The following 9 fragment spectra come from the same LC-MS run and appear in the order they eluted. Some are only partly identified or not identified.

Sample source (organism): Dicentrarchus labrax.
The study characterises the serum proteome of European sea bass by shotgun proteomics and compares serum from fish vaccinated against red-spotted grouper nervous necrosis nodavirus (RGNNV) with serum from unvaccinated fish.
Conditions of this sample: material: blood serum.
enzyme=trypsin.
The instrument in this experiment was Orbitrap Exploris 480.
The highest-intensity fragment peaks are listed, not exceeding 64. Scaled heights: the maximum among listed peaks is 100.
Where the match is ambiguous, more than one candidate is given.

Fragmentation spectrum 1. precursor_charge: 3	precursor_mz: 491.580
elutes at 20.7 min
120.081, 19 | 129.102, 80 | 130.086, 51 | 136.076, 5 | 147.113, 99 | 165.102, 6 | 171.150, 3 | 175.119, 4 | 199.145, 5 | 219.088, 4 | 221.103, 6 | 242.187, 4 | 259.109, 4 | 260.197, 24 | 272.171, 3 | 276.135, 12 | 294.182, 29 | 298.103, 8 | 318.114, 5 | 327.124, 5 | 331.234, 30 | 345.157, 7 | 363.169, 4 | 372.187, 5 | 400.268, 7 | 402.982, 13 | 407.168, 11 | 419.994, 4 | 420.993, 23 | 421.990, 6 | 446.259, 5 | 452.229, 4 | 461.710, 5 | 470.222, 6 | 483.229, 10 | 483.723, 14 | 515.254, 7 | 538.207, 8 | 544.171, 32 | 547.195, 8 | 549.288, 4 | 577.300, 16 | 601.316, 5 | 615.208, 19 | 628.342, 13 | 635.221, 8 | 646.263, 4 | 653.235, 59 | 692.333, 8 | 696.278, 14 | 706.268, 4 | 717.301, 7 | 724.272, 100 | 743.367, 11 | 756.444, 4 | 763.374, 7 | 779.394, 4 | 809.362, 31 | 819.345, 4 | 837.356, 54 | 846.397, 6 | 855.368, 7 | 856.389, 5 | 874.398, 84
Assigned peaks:
175.119,y1
272.171,y2
515.254,y4
547.195,b4
628.342,y5
646.263,b5
717.301,b6
756.444,y6
Peptide call: RN[Deamidated]C[Carbamidomethyl]DVAKIENPR
Estimated confidence: medium, 70%
Close rivals: none

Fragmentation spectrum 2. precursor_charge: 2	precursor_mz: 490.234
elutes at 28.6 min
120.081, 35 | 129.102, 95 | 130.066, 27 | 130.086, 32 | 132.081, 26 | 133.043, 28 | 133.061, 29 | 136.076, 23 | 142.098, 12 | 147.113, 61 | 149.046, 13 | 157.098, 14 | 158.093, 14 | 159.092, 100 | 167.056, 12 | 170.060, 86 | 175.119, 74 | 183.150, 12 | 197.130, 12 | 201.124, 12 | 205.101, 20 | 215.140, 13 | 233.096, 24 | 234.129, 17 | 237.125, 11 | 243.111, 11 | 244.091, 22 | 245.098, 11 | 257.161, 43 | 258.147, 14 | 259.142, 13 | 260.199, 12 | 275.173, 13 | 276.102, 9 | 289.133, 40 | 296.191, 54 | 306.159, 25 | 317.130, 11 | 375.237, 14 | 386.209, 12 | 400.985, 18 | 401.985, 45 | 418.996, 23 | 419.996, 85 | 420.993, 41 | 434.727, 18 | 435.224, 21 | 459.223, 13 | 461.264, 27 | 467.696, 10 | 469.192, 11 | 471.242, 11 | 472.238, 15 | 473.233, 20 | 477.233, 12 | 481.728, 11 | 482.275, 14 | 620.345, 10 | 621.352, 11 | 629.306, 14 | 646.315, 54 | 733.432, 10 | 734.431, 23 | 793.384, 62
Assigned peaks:
120.081,imm(F)
129.102,y1-18
130.086,y1-17
147.113,y1
159.092,imm(W)
257.161,y2-18
258.147,y2-17
275.173,y2
306.159,a2
386.209,y3-17
481.728,prec-17^2
646.315,y5
793.384,y6
Peptide call: WFN[Deamidated]QQQK
Estimated confidence: low, 50%
Close rivals: WFNQ[Deamidated]QQK (very low, 30%); WFNQQ[Deamidated]QK (very low, 20%)
Positional isomers that this scan does not fully resolve.
Species: Dicentrarchus labrax

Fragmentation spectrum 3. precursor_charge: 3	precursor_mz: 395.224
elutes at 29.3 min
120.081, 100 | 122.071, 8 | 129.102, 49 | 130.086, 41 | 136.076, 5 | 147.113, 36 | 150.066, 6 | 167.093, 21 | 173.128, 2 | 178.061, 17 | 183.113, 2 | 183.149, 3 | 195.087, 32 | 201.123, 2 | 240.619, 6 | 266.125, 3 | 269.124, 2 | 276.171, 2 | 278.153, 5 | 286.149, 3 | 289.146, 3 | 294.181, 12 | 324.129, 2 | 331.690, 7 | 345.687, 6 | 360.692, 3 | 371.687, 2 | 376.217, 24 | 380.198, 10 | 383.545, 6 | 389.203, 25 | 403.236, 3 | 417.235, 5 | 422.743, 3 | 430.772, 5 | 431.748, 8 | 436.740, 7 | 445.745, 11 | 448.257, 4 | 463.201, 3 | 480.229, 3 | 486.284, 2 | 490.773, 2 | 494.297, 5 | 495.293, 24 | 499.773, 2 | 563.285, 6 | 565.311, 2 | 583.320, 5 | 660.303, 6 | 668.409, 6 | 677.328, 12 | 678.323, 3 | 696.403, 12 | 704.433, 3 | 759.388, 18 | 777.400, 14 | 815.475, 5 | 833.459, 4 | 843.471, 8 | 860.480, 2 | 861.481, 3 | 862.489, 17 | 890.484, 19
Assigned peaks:
120.081,imm(F)
129.102,y1-18
130.086,y1-17
147.113,y1
167.093,a2
173.128,internal-IS-28
183.113,internal-IS-18
195.087,b2
201.123,internal-IS
240.619,b4^2
276.171,y2-18
286.149,internal-ER
289.146,b5^2
294.181,y2
324.129,b3
345.687,b6^2
376.217,y9^3
380.198,b7-18^2
389.203,b7^2
430.772,y7^2
436.740,b8-18^2
445.745,b8^2
463.201,b4-17
480.229,b4
486.284,y8-18^2
494.297,y4
495.293,y8^2
704.433,y6
759.388,b7-18
777.400,b7
862.489,a8
890.484,b8
Peptide call: GHERPISLFK
Estimated confidence: high, 99%
Close rivals: none
Matched intensity: 75%
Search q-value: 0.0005
Stretches of unproven order: none

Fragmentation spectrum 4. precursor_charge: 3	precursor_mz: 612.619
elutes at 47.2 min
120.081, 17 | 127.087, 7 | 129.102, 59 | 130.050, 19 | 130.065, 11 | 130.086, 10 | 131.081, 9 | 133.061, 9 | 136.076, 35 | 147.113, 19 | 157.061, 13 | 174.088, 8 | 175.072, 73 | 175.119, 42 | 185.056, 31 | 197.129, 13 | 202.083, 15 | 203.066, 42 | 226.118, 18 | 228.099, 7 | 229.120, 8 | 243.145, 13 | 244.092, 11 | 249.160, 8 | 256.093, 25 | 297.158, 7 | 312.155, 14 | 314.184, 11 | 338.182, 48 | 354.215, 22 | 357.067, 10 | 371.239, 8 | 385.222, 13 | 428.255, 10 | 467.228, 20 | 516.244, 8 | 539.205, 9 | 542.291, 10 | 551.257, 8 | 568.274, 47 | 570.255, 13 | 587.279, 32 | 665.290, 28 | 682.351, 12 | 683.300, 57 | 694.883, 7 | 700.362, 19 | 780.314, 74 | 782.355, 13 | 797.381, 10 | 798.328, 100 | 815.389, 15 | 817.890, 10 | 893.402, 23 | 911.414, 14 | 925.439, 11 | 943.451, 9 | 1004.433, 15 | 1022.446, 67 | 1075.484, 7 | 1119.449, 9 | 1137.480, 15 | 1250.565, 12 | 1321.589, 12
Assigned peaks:
136.076,imm(Y)
175.072,a2
175.119,y1
185.056,b2-18
203.066,b2
229.120,internal-LD
243.145,internal-NK
244.092,internal-DQ
256.093,b3-18
314.184,internal-ANK
338.182,y2
385.222,internal-ANKA
467.228,y3
516.244,b5
568.274,y4
570.255,b6-17
587.279,b6
665.290,y5-18
682.351,b7-18
683.300,y5
700.362,b7
780.314,y6
797.381,b8-18
815.389,b8
893.402,y7
925.439,b9-18
943.451,b9
1004.433,y8-17
1119.449,y9-17
1250.565,b12-18
Peptide call: DSANKALDQLD[Dehydrated]DTEYR
Estimated confidence: medium, 75%
Close rivals: none

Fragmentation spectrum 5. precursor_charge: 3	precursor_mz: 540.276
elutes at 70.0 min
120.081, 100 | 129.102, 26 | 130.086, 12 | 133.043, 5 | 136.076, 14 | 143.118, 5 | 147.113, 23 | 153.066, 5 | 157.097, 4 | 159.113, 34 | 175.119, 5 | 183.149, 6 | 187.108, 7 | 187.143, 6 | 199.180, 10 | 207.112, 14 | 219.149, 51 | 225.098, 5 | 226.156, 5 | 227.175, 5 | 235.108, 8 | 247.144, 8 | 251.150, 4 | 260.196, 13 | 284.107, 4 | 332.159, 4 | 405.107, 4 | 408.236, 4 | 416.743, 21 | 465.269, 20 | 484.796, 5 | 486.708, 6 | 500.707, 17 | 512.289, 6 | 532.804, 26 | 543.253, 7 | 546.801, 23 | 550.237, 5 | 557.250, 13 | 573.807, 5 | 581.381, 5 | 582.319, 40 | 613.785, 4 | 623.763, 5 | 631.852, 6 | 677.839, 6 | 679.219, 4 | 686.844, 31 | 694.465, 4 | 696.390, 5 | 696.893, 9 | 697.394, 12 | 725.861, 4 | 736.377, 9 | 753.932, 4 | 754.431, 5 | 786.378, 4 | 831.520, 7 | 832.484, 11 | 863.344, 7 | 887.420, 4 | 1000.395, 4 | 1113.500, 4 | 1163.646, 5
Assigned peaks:
120.081,imm(F)
129.102,y1-18
130.086,y1-17
133.043,imm(C(cam))
147.113,y1
187.143,y3^2
219.149,a2
247.144,b2
260.196,y2
405.107,internal-C[Carbamidomethyl]ED
484.796,y8^2
581.381,y5
677.839,y11-18^2
686.844,y11^2
694.465,y6
736.377,y12^2
831.520,y7
Peptide call: FVC[Carbamidomethyl]EDHHIAHLIK
Estimated confidence: high, 99%
Close rivals: none
Matched intensity: 42%
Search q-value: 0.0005
Stretches of unproven order: C3-D5, A9-H10

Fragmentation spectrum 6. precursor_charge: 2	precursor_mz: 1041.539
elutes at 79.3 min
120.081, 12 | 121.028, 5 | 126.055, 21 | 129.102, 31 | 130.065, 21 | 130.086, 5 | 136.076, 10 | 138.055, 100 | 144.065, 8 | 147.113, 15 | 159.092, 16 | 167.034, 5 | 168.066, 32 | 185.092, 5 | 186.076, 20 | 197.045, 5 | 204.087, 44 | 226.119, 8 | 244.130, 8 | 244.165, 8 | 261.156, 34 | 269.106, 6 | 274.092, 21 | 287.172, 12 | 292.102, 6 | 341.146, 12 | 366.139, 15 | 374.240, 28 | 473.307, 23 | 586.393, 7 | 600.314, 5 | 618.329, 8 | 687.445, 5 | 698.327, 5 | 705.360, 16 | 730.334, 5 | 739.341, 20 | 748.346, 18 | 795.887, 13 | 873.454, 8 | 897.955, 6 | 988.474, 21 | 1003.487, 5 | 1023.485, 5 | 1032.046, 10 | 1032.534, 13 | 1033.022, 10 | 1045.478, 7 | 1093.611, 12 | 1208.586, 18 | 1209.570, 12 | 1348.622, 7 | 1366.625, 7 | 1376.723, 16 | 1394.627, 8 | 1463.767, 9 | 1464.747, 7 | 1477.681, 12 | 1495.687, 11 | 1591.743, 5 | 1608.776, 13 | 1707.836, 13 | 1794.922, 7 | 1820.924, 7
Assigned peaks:
120.081,imm(F)
129.102,y1-18
130.086,y1-17
136.076,imm(Y)
147.113,y1
159.092,imm(W)
185.092,internal-PS
244.130,y2-17
261.156,y2
287.172,b3
341.146,internal-PAN[Deamidated]G
374.240,y3
473.307,y4
586.393,y5
600.314,b6-18
618.329,b6
687.445,y6
705.360,b7
739.341,b14-18^2
748.346,b14^2
795.887,b15-18^2
873.454,b9
897.955,y16^2
988.474,b10
1032.046,prec-18^2
1032.534,prec-17^2
1045.478,b11
1093.611,y9
1376.723,y12
1394.627,b13
1463.767,y13
1477.681,b14-18
1495.687,b14
1591.743,b15-17
1608.776,b15
1707.836,b16
1794.922,y16
1820.924,b17
Peptide call: KGTPSFSPAN[Deamidated]GYWTIVLNK picked at isotope +1
Estimated confidence: fairly high, 90%
Close rivals: none
Matched intensity: 54%
Species: Dicentrarchus labrax
Stretches of unproven order: K1-T3, P4-F6, P8-A9, Y12-W13

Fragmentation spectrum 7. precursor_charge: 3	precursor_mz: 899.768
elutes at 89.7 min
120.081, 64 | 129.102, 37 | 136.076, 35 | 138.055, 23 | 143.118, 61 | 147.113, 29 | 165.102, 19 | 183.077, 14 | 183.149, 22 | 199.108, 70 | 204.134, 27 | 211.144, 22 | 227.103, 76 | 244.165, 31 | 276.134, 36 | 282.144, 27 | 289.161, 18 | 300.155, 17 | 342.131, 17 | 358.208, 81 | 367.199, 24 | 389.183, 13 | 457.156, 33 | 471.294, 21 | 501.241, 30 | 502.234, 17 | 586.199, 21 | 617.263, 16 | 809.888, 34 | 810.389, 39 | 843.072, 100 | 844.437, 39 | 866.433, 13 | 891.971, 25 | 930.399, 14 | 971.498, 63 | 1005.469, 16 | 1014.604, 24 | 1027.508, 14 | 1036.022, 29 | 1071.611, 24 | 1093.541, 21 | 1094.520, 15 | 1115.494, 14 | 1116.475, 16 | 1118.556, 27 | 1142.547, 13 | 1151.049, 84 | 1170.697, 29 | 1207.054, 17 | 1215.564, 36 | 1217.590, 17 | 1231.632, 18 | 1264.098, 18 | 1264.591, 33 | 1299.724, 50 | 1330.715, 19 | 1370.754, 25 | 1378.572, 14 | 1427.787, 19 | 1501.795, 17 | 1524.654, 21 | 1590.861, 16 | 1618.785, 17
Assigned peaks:
120.081,imm(F)
129.102,y1-18
136.076,imm(Y)
143.118,a2
147.113,y1
204.134,y2
342.131,internal-PEN[Deamidated]
367.199,y3
457.156,internal-PEN[Deamidated]D
586.199,internal-PEN[Deamidated]DE
809.888,y13^2
810.389,y13^2 13C
843.072,y21^3
866.433,y14^2
971.498,y16^2
1027.508,y17-17^2
1036.022,y17^2
1093.541,y18^2
1142.547,y19-17^2
1151.049,y19^2
1207.054,y20-17^2
1215.564,y20^2
1264.098,y21^2
1264.591,y21^2 13C
1618.785,y13
Peptide call: GLPEN[Deamidated]DEPILPDRFLTFSC[Carbamidomethyl]QYGK
Estimated confidence: high, 99%
Close rivals: none
Matched intensity: 46%
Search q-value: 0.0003
Species: Dicentrarchus labrax
Stretches of unproven order: G1-L2, P8-I9, P11-Q20

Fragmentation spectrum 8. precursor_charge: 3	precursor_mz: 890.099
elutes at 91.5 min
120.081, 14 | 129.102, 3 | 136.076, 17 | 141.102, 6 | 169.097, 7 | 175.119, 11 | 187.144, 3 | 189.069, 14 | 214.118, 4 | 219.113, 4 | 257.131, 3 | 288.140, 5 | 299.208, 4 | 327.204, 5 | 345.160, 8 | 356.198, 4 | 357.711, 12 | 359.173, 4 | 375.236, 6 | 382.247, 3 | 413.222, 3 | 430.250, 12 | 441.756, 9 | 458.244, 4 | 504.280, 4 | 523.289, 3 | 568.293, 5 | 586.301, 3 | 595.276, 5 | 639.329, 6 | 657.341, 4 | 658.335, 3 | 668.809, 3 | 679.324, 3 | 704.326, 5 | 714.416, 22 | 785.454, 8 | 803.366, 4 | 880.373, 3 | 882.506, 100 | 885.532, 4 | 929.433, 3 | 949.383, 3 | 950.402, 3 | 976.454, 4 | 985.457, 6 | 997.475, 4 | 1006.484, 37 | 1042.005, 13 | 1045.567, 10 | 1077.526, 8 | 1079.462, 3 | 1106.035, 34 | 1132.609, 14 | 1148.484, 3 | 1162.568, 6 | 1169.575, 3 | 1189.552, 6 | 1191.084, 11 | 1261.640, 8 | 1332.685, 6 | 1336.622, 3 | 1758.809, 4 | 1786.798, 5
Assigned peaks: nothing assigned
Peptide call: no reliable match

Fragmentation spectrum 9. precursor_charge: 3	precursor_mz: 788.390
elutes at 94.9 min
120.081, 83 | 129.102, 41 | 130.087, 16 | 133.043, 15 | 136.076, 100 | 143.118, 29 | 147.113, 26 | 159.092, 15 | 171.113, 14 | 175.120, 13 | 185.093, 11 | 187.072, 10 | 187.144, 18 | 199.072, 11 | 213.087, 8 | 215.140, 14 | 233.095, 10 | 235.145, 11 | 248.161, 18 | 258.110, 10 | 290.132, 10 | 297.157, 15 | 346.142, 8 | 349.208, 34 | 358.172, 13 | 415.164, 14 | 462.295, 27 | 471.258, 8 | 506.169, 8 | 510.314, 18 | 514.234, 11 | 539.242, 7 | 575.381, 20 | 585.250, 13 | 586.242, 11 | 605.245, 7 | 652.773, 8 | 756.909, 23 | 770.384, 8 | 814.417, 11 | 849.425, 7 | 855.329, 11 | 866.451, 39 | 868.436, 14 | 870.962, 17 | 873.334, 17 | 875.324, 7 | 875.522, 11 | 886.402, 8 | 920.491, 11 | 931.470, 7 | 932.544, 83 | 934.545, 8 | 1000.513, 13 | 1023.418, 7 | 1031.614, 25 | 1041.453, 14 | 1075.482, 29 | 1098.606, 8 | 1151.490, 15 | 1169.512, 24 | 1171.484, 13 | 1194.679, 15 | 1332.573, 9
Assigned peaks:
120.081,imm(F)
129.102,y1-18
130.087,y1-17
133.043,imm(C(cam))
136.076,imm(Y)
147.113,y1
187.144,internal-IT-28
199.072,b2-18
215.140,internal-IT
248.161,y2
297.157,internal-PAQ
346.142,b3-18
349.208,y3
358.172,internal-VGSN
462.295,y4
506.169,b4-18
575.381,y5
605.245,b5-18
814.417,y15^2
855.329,b7-18
870.962,y16^2
873.334,b7
875.522,y8
920.491,y17^2
932.544,y9
1000.513,y18^2
1023.418,b9-18
1031.614,y10
1151.490,b10-18
1169.512,b10
1194.679,y11
1332.573,b11
Peptide call: ESFC[Carbamidomethyl]VLDPAQYVGSNVIITTK with a sodium ion in place of a proton (+21.982 Da) (unlocalised)
Estimated confidence: fairly high, 90%
Close rivals: none
Species: Dicentrarchus labrax